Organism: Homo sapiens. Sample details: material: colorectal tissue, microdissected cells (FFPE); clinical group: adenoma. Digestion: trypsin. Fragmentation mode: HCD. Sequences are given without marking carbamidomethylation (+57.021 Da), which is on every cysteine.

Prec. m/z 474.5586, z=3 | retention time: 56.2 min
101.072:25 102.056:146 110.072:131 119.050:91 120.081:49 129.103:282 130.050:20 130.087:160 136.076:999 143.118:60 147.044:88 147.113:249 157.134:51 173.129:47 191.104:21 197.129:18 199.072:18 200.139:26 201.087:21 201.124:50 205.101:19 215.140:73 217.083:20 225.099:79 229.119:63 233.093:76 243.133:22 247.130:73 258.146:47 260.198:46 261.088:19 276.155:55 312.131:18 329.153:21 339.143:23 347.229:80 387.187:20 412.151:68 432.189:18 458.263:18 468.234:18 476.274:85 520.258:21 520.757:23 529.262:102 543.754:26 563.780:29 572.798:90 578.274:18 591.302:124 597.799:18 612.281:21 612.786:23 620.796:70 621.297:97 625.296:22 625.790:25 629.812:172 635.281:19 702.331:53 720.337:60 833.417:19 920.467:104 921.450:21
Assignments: y1 +K = 147.11 | y2 +I = 260.20 | y3 +S = 347.23 | y4 +E = 476.27 | y5 +N(+0.98) = 591.30 | y6 +E = 720.34 | y7 +L = 833.42 | y8 +S = 920.47 | y9²⁺ +H = 529.26 | b6 = 702.33 | y1-H2O = 129.10 | y1-NH3 = 130.09 | y4-H2O = 458.26 | y9-H2O²⁺ = 520.26 | y9-NH3²⁺ = 520.76 | y10-H2O²⁺ = 563.78 | y11-H2O²⁺ = 620.80 | y11-NH3²⁺ = 621.30 | b2-NH3 = 261.09 | int(SL-CO) = 173.13 | int(ES-H2O) = 199.07 | int(SL) = 201.12 | int(LE-CO) = 215.14 | int(ES) = 217.08 | int(SH) = 225.10 | int(LE) = 243.13 | int(SHS) = 312.13 | int(NSH) = 339.14 | E immonium = 102.06 | H immonium = 110.07 | Y immonium = 136.08
Suggested sequence: YNSHSLEN(+0.98)ESIK
Confidence: 0.99
PTMs: deamidation on N8 | Calculated mass: 1420.6470 Da | Error: +4.9 ppm | Explained intensity: 70% | Bonds covered: 9 of 11 | Source protein: Myotubularin (MTM1, Q13496) | Location: 9-20 | Protein's organism: Homo sapiens | Order not shown by the fragments: Y1-S3